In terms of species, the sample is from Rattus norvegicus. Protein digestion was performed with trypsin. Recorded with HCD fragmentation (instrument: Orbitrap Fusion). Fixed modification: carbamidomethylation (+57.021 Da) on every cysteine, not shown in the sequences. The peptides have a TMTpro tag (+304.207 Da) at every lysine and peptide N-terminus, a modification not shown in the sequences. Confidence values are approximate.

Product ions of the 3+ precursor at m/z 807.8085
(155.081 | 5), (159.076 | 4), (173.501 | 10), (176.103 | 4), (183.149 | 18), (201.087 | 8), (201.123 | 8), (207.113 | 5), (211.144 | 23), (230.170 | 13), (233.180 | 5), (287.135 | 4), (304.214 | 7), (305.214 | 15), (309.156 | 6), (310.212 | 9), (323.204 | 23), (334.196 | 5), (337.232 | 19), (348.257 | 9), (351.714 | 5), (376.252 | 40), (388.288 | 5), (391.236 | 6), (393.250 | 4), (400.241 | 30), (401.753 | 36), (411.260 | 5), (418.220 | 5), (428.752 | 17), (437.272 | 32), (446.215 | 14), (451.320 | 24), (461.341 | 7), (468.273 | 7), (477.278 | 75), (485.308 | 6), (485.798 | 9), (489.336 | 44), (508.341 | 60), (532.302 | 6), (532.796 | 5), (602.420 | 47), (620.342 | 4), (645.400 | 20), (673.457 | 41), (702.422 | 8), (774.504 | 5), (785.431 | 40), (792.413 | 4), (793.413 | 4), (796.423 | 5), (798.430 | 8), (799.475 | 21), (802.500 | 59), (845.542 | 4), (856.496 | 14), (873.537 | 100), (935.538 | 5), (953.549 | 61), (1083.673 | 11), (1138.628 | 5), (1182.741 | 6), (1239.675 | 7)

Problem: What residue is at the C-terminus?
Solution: K, lysine.

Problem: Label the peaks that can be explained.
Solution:
m/z 873.537: b6
m/z 477.278: y7++
m/z 953.549: y7
m/z 508.341: y2
m/z 802.500: b5
m/z 602.420: b3
m/z 489.336: b2
m/z 673.457: b4
m/z 376.252: b1
m/z 400.241: y5++
m/z 451.320: y1
m/z 211.144: PL internal
m/z 323.204: y3++
m/z 799.475: y5
m/z 645.400: y3
m/z 183.149: PL-CO internal
m/z 428.752: y6++
m/z 305.214: intact tag
m/z 446.215: PGPGH internal
m/z 856.496: y6
m/z 1083.673: b8
m/z 348.257: a1
m/z 310.212: PLV internal
m/z 702.422: y4
m/z 201.087: AE internal
m/z 201.123: VT internal
m/z 1239.675: y10
m/z 461.341: a2
m/z 1182.741: b9
m/z 309.156: PGPG internal
m/z 351.714: y4++
m/z 155.081: PG internal
m/z 774.504: a5
m/z 532.796: y8-NH3++
m/z 411.260: PLVT internal
m/z 1138.628: y9
m/z 287.135: TGQ internal
m/z 620.342: y10++
m/z 159.076: TG internal
m/z 845.542: a6

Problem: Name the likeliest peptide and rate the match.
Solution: {"AILAEAPLVTGQPGPGHGK": "99%"}

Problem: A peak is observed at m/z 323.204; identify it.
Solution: Ion: y3++. m/z: 323.204. Corresponds to the last 3 residues (HGK), charge 2+.

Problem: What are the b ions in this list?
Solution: b1, b2, b3, b4, b5, b6, b8 and b9.